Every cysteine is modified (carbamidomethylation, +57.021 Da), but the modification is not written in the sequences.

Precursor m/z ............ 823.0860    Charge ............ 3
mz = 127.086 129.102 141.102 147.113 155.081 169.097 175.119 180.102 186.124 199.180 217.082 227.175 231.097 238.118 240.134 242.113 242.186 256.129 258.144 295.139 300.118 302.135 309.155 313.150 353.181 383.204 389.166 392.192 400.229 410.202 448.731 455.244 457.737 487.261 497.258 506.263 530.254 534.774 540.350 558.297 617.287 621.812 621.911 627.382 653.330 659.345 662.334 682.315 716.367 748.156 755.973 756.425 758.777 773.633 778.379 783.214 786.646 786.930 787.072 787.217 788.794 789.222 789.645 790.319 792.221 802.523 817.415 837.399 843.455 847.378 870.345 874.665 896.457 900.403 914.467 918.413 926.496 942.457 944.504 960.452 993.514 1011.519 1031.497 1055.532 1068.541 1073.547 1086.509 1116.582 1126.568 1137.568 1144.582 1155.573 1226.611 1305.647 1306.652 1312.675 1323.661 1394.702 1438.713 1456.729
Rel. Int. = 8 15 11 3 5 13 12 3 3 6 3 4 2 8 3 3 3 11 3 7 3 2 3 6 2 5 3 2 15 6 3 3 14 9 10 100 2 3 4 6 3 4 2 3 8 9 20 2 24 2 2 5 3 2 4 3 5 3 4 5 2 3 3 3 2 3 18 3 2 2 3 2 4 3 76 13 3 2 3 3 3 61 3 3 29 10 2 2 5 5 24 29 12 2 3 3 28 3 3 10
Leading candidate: ILKGQSESTEAPASGPPTGTASPQR
Chance of being right: 99%
Modified residues: none
Chemical formula: C103H171N31O39
Calculated mass: 2466.2350 Da
Precursor error: +0.5 ppm
Explained intensity: 84%
Cleavages seen: 20 of 24
Stretches of unproven order: K3-Q5, P23-Q24
Assigned peaks:
127.086  GP-CO internal
141.102  AP-CO internal
155.081  GP internal
169.097  AP internal
175.119  y1+
186.124  KG internal
199.180  a2+
217.082  SE internal
227.175  b2+
231.097  TE internal
238.118  PAS-H2O internal
240.134  APA internal
242.113  SGP internal
242.186  LK internal
256.129  PAS internal
295.139  SPQ-H2O internal
302.135  TEA internal
313.150  SPQ internal
353.181  GPPT internal
383.204  y3-NH3+
389.166  STEA internal
400.229  y3+
410.202  PASGP internal
448.731  y9-H2O++
457.737  y9++
487.261  y4+
497.258  y10-H2O++
506.263  y10++
534.774  y11++
540.350  b5+
558.297  y5+
627.382  b6+
653.330  y14-H2O++
659.345  y6+
662.334  y14++
716.367  y7+
756.425  b7+
817.415  y8+
843.455  b8+
896.457  y9-H2O+
914.467  y9+
926.496  b9-H2O+
944.504  b9+
993.514  y10-H2O+
1011.519  y10+
1055.532  b10-H2O+
1068.541  y11+
1073.547  b10+
1116.582  a11+
1126.568  b11-H2O+
1137.568  y12-H2O+
1144.582  b11+
1155.573  y12+
1226.611  y13+
1305.647  y14-H2O+
1306.652  y14-H2O+ M+1
1312.675  b13+
1323.661  y14+
1394.702  y15+
1438.713  b15-H2O+
1456.729  b15+

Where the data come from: Species sampled: Homo sapiens. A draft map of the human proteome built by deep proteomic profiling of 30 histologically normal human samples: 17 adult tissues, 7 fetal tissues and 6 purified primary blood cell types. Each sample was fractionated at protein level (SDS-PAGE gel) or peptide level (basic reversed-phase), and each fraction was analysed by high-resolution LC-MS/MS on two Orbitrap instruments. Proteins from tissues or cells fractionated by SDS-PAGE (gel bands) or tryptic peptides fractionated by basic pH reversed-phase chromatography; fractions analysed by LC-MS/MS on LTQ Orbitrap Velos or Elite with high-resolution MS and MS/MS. Recorded for this sample: clinical group: histologically normal; time: fetal; material: heart; extract: basic reversed-phase peptide fractionation; method: basic reversed-phase fractionation, LTQ Orbitrap Elite; fraction: 25. Proteins were digested with trypsin. MS/MS fragmentation: HCD.